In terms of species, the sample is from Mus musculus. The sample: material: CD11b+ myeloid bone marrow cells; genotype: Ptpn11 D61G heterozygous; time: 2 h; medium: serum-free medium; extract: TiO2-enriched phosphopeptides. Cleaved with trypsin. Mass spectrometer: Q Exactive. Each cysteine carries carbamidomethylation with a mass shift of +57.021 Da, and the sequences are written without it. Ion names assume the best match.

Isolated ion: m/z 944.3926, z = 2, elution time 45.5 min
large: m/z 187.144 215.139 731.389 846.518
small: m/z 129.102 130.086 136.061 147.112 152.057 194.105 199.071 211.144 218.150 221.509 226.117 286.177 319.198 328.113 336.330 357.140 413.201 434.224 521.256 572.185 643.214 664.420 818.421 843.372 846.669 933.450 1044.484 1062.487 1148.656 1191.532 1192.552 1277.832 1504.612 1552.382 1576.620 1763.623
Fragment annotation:
- y1-H2O, 129.102
- y1-NH3, 130.086
- y1, 147.112
- a2, 187.144
- int(PL), 211.144
- b2, 215.139
- y2, 218.150
- b3, 286.177
- y3, 319.198
- int(DSPL), 413.201
- y4, 434.224
- y5, 521.256
- y7, 731.389
- y8, 818.421
- y9, 933.450
- y10-H2O, 1044.484
- y10, 1062.487
- y11, 1191.532
- y14-H3PO4, 1504.612
Suggested sequence: TIADS[+79.9663]EEEDSPLSDTAK [confident]
Modified residues: phosphorylation on S5
Formula: C73H119N18O38P
Precursor mass error: +1.9 ppm
Intensity explained: 66%
Cleavages seen: 12 of 16
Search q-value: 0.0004
Measured neutral mass: 1886.771 Da
Residues the ladder does not order: T1-I2, D4-E6, P11-L12